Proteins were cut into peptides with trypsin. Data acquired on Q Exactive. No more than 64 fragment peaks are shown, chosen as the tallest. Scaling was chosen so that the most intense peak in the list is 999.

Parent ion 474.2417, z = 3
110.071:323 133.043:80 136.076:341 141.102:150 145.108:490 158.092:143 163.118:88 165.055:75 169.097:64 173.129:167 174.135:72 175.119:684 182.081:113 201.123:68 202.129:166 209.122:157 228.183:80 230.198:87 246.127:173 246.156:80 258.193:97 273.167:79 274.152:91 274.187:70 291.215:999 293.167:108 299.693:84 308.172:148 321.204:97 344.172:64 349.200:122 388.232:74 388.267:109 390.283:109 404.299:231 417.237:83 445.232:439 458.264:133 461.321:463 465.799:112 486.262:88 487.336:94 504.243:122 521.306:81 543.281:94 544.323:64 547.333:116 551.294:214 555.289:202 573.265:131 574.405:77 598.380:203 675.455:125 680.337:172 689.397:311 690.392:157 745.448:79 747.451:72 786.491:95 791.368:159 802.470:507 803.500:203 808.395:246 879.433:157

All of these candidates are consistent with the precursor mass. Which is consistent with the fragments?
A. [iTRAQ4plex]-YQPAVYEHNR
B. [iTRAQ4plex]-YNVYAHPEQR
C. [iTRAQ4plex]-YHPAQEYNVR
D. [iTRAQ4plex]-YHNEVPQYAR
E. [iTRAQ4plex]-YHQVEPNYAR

Candidate C. Counting the matched b and y ions gives 2 for A, 2 for B, 9 for C, 4 for D and 4 for E.

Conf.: 0.99
Peak assignments: 110.071 -> imm(H) | 136.076 -> imm(Y) | 145.108 -> cleaved tag | 158.092 -> y1-NH3 | 175.119 -> y1 | 274.187 -> y2 | 308.172 -> b1 | 388.232 -> y3 | 417.237 -> a2 | 445.232 -> b2 | 551.294 -> y4 | 680.337 -> y5 | 791.368 -> y6-NH3 | 808.395 -> y6 | 879.433 -> y7